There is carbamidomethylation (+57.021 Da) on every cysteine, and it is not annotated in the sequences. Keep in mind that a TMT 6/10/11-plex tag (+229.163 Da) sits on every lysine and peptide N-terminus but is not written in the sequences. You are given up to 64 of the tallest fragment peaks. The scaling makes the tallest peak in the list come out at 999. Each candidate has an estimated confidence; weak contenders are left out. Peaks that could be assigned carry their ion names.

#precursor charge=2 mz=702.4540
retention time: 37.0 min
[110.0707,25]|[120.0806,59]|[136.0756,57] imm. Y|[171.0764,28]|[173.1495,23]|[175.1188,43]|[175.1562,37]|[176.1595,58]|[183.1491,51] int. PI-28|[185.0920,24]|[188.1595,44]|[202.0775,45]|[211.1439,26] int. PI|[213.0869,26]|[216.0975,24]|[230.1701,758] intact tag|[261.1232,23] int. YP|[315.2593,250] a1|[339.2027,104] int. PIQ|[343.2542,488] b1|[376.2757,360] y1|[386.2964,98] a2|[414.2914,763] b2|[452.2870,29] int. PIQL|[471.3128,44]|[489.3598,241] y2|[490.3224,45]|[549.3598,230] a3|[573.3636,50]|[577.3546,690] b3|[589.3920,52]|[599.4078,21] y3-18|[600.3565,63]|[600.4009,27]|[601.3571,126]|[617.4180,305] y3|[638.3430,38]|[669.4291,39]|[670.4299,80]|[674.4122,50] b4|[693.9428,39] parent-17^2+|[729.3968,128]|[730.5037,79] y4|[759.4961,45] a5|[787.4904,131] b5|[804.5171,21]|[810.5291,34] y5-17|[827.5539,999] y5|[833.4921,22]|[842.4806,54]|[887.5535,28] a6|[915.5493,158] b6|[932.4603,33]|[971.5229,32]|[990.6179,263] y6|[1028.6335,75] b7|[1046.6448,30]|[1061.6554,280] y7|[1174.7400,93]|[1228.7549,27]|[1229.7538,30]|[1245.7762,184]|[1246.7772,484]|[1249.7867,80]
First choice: LAYPIQLK (0.99)
Error: -1.4 ppm
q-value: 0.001
Measured neutral mass: 1402.893 Da

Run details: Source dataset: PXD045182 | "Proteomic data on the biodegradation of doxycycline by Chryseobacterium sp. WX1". The sample under study is from Chryseobacterium sp. P567. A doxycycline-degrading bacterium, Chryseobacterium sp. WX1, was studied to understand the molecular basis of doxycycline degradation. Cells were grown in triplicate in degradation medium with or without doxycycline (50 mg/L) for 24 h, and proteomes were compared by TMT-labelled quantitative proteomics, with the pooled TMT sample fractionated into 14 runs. Conditions of this sample: strain: WX1; material: cells; time: 24 h; medium: doxycycline degradation medium. Proteolysis was carried out with trypsin. Peptides were fragmented with HCD and the spectra were recorded on Orbitrap Exploris 480.